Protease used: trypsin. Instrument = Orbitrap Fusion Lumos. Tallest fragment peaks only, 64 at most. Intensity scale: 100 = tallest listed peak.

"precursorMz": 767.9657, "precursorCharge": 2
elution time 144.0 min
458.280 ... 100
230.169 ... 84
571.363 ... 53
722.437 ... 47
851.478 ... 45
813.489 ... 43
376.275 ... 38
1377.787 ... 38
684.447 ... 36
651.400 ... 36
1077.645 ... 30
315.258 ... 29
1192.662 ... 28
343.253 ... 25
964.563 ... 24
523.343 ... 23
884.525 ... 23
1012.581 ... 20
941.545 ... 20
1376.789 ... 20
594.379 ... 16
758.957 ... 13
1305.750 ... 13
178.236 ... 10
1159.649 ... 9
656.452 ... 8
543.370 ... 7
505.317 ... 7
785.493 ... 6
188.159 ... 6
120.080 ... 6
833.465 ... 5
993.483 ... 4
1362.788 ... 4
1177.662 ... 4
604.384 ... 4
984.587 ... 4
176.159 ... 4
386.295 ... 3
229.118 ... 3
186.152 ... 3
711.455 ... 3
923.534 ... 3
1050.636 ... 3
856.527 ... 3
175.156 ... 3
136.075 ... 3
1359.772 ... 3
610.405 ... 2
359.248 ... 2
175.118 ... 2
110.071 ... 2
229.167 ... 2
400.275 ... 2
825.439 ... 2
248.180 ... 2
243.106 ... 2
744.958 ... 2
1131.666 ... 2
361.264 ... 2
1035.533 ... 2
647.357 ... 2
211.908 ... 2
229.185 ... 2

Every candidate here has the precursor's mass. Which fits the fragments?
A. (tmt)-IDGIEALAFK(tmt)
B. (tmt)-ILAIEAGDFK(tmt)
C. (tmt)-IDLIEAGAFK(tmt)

Option C, (tmt)-IDLIEAGAFK(tmt). Matched ions (b and y): 10 for A, 6 for B and 18 for C.

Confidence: firm
Peak identities: 376.275 [y1 +K(tmt)] | 523.343 [y2 +F] | 594.379 [y3 +A] | 651.400 [y4 +G] | 722.437 [y5 +A] | 851.478 [y6 +E] | 964.563 [y7 +I] | 1077.645 [y8 +L] | 1192.662 [y9 +D] | 343.253 [b1 +(tmt)-I] | 458.280 [b2 +D] | 571.363 [b3 +L] | 684.447 [b4 +I] | 813.489 [b5 +E] | 884.525 [b6 +A] | 941.545 [b7 +G] | 1012.581 [b8 +A] | 1159.649 [b9 +F] | 359.248 [y1-NH3] | 833.465 [y6-H2O] | 923.534 [b7-H2O] | 315.258 [a1] | 543.370 [a3] | 656.452 [a4] | 785.493 [a5] | 856.527 [a6] | 984.587 [a8] | 758.957 [precursor-H2O++] | 229.118 [internal DL] | 120.080 [Imm-F] | 230.169 [cleaved tag]